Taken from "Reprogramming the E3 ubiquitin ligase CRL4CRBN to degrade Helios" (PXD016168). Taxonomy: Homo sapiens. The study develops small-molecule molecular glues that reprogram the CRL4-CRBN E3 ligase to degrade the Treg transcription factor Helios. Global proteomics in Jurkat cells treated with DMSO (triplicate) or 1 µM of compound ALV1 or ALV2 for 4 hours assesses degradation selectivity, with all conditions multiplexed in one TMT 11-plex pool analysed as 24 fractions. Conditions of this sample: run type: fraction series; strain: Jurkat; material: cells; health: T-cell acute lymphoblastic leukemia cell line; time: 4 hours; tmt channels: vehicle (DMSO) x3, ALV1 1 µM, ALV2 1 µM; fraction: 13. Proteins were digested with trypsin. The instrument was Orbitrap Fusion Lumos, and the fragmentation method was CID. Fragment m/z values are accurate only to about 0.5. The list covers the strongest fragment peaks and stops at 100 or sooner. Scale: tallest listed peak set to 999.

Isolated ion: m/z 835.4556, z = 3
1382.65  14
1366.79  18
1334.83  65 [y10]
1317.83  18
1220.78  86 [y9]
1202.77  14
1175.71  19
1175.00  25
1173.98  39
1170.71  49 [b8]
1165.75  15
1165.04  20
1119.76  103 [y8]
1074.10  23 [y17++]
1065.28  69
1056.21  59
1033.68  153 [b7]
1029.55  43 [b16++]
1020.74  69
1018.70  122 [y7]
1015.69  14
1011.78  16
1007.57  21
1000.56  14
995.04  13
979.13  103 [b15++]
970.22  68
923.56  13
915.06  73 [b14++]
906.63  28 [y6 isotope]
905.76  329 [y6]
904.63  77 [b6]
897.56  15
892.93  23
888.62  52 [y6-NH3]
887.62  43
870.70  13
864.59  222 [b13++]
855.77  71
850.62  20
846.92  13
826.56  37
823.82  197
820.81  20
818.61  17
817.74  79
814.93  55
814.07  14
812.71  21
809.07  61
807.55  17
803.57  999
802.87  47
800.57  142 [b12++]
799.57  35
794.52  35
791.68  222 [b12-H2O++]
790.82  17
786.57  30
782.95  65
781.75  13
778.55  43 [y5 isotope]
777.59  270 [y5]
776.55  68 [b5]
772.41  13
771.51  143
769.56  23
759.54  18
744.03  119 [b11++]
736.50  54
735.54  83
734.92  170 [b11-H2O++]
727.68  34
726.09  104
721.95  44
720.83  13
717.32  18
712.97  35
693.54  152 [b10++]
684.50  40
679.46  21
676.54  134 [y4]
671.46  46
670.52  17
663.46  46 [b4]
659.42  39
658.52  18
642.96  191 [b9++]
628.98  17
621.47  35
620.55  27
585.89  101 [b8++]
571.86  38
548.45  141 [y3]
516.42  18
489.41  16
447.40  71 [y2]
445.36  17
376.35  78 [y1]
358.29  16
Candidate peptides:
#1 (tmt)-QSAFLQEHNTTLQTQTAK(tmt) [99%]
Mods: a TMT 6/10/11-plex tag on the N-terminus and a TMT 6/10/11-plex tag on K18 | Chemical formula: C103[13C]8H180N28[15N]2O35 | Monoisotopic mass: 2503.3436 Da | Precursor mass error: +0.5 ppm | Explained intensity: 50% | Backbone bonds with an ion: 15 of 17 | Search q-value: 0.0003 | Measured neutral mass: 2503.345 Da | Order taken from the database: S2-F4